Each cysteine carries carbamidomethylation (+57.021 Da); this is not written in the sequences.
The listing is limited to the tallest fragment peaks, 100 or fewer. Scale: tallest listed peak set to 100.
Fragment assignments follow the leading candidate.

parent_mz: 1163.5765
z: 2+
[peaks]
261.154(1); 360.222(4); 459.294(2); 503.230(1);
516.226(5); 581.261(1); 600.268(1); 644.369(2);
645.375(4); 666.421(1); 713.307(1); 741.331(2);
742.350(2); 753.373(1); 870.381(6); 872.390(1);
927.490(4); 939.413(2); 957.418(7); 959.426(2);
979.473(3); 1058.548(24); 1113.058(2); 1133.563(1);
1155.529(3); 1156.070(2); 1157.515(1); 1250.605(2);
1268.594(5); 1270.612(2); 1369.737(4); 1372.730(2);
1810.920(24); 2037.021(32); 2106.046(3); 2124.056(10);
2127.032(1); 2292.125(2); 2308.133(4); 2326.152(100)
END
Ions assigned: y2 at 261.154, y3 at 360.222, y4 at 459.294, y6 at 644.369, y10 at 1058.548, y13 at 1369.737, y17 at 1810.920, y19 at 2037.021, y20 at 2124.056, y21(2+) at 1113.058, b5 at 516.226, b7 at 741.331, b8 at 870.381, b9 at 957.418, b11 at 1155.529, b12 at 1268.594, y20-H2O at 2106.046, b9-H2O at 939.413, b12-H2O at 1250.605, precursor at 2326.152, int(PEPQE) at 581.261
Likeliest peptide: TTSPEPQESPTLPSTEGQVVNK
Assignment confidence: 0.99
Modified residues: none
Molecular formula: C98H160N26O39
Error: +2.1 ppm
Explained intensity: 87%
Bonds covered: 13 of 21
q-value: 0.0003
Protein: Smoothelin (SMTN, P53814)
Position in protein: 243-264
Precursor neutral mass: 2325.138 Da
Residues the ladder does not order: P4-E5, P6-Q7, P10-T11, P13-E16, G17-Q18, N21-K22

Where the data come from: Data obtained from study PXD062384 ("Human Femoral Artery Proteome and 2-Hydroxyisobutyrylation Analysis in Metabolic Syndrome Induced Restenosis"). The sample was taken from Homo sapiens. For digestion, trypsin was used. The instrument used was timsTOF Pro. Fragment peaks have been charge-reduced to 1+ wherever their charge could be determined.